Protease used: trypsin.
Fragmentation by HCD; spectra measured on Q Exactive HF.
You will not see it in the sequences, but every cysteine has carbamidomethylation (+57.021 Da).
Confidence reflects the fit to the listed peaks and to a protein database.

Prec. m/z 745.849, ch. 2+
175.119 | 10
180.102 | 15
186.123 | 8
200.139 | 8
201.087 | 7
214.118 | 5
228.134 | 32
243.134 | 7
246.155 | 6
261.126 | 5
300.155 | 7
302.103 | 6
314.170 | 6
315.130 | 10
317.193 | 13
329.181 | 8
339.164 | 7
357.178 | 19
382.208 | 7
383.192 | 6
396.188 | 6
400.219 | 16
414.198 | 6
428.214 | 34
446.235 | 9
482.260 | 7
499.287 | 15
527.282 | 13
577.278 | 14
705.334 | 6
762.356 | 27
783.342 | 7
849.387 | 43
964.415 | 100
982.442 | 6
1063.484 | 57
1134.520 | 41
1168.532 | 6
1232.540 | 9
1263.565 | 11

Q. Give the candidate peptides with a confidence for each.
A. GGIEAVDSGQMEAAR (99%)

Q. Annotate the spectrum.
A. 175.119: y1; 246.155: y2; 317.193: y3; 446.235: y4; 577.278: y5; 705.334: y6; 762.356: y7; 849.387: y8; 964.415: y9; 1063.484: y10; 1134.520: y11; 1263.565: y12; 228.134: b3; 357.178: b4; 428.214: b5; 527.282: b6; 339.164: b4-H2O; 200.139: a3; 329.181: a4; 400.219: a5; 499.287: a6; 201.087: int(EA); 243.134: int(IE); 300.155: int(GIE); 314.170: int(IEA)

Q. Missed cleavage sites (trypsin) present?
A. No site was missed.

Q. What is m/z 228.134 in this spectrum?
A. The ion at m/z 228.134 is b3, corresponding to the first 3 residues (GGI), charge 1+.

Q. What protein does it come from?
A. Glutamine ABC transporter substrate-binding protein (BSQ49_09245, A0A3S6QVP1, Liquorilactobacillus hordei), residues 373 to 387.

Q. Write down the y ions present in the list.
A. y1, y2, y3, y4, y5, y6, y7, y8, y9, y10, y11 and y12.